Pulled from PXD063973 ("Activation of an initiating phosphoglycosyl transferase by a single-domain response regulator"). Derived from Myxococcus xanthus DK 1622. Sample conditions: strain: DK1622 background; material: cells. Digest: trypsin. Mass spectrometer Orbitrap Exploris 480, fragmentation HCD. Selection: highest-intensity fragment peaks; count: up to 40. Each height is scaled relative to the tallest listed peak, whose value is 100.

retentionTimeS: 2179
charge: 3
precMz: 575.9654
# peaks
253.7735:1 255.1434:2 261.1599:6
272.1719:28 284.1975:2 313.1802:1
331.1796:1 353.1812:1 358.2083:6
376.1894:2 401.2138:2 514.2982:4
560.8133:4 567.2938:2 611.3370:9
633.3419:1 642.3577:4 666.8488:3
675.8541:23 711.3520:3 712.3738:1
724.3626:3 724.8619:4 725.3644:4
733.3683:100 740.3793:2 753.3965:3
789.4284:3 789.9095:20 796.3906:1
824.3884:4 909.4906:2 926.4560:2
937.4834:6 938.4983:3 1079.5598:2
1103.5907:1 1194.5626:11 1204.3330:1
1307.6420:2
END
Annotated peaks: none
Call: not identified
Observed mass: 1724.874 Da